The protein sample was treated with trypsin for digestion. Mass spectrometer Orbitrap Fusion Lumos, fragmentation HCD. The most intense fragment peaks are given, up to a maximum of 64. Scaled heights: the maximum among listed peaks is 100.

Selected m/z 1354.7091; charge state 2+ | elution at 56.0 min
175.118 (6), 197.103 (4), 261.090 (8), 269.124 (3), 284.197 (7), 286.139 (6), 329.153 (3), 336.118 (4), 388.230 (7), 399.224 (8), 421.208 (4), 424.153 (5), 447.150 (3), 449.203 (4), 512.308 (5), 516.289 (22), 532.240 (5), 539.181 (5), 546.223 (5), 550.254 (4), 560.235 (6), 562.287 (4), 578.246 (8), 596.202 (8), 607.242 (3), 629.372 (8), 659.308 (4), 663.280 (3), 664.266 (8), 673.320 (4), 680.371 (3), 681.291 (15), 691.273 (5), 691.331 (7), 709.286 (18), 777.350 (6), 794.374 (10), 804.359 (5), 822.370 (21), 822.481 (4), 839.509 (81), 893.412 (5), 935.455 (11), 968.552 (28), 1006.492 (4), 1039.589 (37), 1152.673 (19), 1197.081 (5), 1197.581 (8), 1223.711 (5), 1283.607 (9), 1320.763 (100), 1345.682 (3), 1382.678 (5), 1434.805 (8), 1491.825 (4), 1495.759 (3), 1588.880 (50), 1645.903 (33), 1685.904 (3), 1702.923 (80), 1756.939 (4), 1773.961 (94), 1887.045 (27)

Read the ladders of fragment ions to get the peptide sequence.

Charge 2+ and m/z 1354.7091 put the neutral mass of the precursor at 2707.404 Da.

y-ion ladder, read starting at the C-terminus, from H2O plus a proton (19.018):
y1 175.118: +156.100 = R
y3 388.230: +213.112 = possibly G + R, or N + V (order not shown)
y4 516.289: +128.059 = Q
y5 629.372: +113.083 = L/I
y7 839.509: +210.137 = possibly L/I + P (order not shown)
y8 968.552: +129.043 = E
y9 1039.589: +71.037 = A
y10 1152.673: +113.084 = L/I
y11 1223.711: +71.038 = A
y12 1320.763: +97.052 = P
y13 1434.805: +114.042 = N
y14 1491.825: +57.020 = G
y15 1588.880: +97.055 = P
y16 1645.903: +57.023 = G
y17 1702.923: +57.020 = G
y18 1773.961: +71.038 = A
y19 1887.045: +113.084 = L/I
Interval from the last y ion to the full peptide (MH+): 821.37 = residues left unassigned

b ions, from the N-terminus, starting at a proton (1.007):
b2 261.090: +260.083 = possibly E + M (order not shown)
b3 424.153: +163.063 = Y
b4 539.181: +115.028 = D
b5 596.202: +57.021 = G
b6 709.286: +113.084 = L/I
b7 822.370: +113.084 = L/I
b8 935.455: +113.085 = L/I
b9 1006.492: +71.037 = A

Putting the steps together: {260.083}YDGLLLAGGPGNPALAE{210.137}LQ{213.112}R. This is not a full sequence. Each L may be isoleucine.

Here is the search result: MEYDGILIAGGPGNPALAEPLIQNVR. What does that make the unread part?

- ME: calculated 260.083, observed 260.083
- PL: calculated 210.137, observed 210.137
- NV: calculated 213.111, observed 213.112
Peptide mass: 2707.400 Da (calculated).

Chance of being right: 99%
Peak identities: 175.118 y_1, 388.230 y_3, 516.289 y_4, 629.372 y_5, 839.509 y_7, 968.552 y_8, 1039.589 y_9, 1152.673 y_10, 1223.711 y_11, 1320.763 y_12, 1434.805 y_13, 1491.825 y_14, 1588.880 y_15, 1645.903 y_16, 1702.923 y_17, 1773.961 y_18, 1887.045 y_19, 261.090 b_2, 424.153 b_3, 539.181 b_4, 596.202 b_5, 709.286 b_6, 822.370 b_7, 935.455 b_8, 1006.492 b_9, 822.481 y_7-NH3, 1685.904 y_17-NH3, 1756.939 y_18-NH3, 691.273 b_6-H2O, 804.359 b_7-H2O, 681.291 a_6, 794.374 a_7, 269.124 PGN internal, 284.197 GIL internal, 286.139 DGI internal, 336.118 YDG internal, 399.224 DGIL internal, 449.203 YDGI internal